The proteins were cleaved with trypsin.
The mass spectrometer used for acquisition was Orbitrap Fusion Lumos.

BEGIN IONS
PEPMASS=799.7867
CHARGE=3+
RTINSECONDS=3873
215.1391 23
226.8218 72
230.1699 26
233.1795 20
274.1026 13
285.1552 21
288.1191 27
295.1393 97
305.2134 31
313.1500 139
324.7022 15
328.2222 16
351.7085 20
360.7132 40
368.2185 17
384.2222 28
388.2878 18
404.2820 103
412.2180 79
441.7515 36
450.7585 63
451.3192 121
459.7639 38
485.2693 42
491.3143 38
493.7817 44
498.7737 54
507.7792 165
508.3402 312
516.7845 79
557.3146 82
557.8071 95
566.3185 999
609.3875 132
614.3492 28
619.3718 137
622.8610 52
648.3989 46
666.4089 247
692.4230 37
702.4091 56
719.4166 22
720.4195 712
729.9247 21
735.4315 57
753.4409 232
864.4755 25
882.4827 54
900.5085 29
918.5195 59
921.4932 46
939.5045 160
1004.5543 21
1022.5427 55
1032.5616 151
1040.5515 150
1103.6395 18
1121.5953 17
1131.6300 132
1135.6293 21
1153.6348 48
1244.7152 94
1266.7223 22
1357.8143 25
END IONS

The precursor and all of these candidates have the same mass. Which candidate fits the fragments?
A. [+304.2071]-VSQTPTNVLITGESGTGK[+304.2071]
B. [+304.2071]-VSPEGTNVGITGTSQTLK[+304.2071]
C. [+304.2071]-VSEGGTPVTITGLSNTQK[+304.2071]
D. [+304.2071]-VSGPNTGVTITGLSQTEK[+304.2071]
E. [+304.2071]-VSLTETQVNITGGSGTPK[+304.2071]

Answer: A
Matches (b and y ions) = 18 for A, 3 for B, 3 for C, 3 for D and 3 for E.

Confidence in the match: 0.99
Fragment ions: 720.4195 = b4; 508.3402 = y2; 666.4089 = y4; 753.4409 = y5; 939.5045 = y7; 1032.5616 = b7; 1040.5515 = y8; 313.1500 = int PTN; 619.3718 = b3; 1131.6300 = b8; 609.3875 = y3; 451.3192 = y1; 404.2820 = b1; 295.1393 = int PTN-H2O; 1244.7152 = b9; 412.2180 = int PTNV; 918.5195 = b6; 735.4315 = y5-H2O; 702.4091 = b4-H2O; 1022.5427 = y8-H2O; 882.4827 = y6; 1153.6348 = y9; 921.4932 = y7-H2O; 648.3989 = y4-H2O; 491.3143 = b2; 692.4230 = a4; 305.2134 = intact tag; 900.5085 = b6-H2O; 288.1191 = int TGE; 864.4755 = y6-H2O; 215.1391 = int IT; 1266.7223 = y10; 1135.6293 = y9-H2O; 1103.6395 = a8; 368.2185 = y5-H2O++; 328.2222 = int LIT; 324.7022 = y4-H2O++; 274.1026 = int GES